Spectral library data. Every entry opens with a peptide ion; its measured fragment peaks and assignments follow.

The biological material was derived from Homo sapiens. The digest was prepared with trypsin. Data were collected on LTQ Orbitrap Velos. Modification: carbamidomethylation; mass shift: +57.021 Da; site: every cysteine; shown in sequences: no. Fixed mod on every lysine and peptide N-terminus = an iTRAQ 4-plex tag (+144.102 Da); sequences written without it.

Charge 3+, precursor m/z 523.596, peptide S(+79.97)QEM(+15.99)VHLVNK
110.071(96) imm(H)
145.108(13) cleaved tag
185.165(5)
209.140(6)
214.131(6)
223.155(8) internal HL-28
228.183(6)
251.150(14) internal HL
291.215(55) y1
309.638(6)
312.108(11) b1
324.653(10)
342.189(13) b2-98
377.738(27) y5(2+)
381.705(9)
388.233(15) y2-17
395.702(18)
404.255(5)
404.706(10)
405.258(69) y2
406.233(9)
406.272(7)
413.703(19)
422.709(6)
427.701(18) b6-98(2+)
430.693(16)
436.707(7)
452.245(5)
462.693(29)
469.605(23)
471.232(7) b3-98
475.609(16)
476.690(23) b6(2+)
487.300(6) y3-17
490.943(25) parent-98(3+)
496.946(23)
501.234(5)
502.267(15) parent-64(3+)
502.595(18) parent-64(3+) iso1
504.327(100) y3
505.316(27)
554.270(13)
569.210(19) b3
617.411(69) y4
618.267(14) b4-98
618.404(31) y4 iso1
631.853(12)
632.352(13)
646.849(5)
652.248(16) b4-64
653.335(17)
660.348(8)
660.850(14)
663.853(8)
664.348(11)
670.389(10)
689.341(8)
716.244(18) b4
717.333(19) b5-98
723.324(5)
751.314(15) b5-64
754.470(16) y5
787.318(7) a5
815.313(21) b5
Estimated probability: 0.99

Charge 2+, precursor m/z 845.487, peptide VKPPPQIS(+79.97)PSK
110.071(3)
126.055(5)
141.103(3)
145.108(45) cleaved tag
163.119(4)
167.082(4)
195.113(4)
216.182(4) a1
226.119(7)
228.183(20)
230.199(3)
244.178(5) b1
246.194(3)
258.194(3)
291.216(32) y1
301.200(11)
323.172(7) internal PPQ
341.747(3)
360.236(4) y2-18
370.258(10)
378.248(17) y2
388.240(3)
390.248(4)
392.232(3)
408.260(4)
419.312(2)
420.225(7) internal PPPQ
429.089(6)
436.257(6) internal PPQI
440.467(8)
440.715(10)
441.763(5) y7-98(2+)
443.934(4)
444.269(100)
444.450(23)
444.498(6)
444.556(7)
444.606(35)
445.701(5)
457.292(3) y3-18
468.300(2) b6(2+)
474.267(7)
475.301(29) y3
488.380(16) a2
490.289(14) y8-98(2+)
503.296(8)
505.273(7)
507.289(3)
516.375(26) b2
527.297(4)
533.308(3) internal PPPQI
538.813(4) y9-98(2+)
544.324(9) y4-98
561.305(3)
572.317(12)
602.331(5)
657.407(18) y5-98
690.342(3)
767.458(3)
768.442(8)
861.484(3)
882.520(27) y7-98
979.573(20) y8-98
1076.622(8) y9-98
Estimated probability: 0.99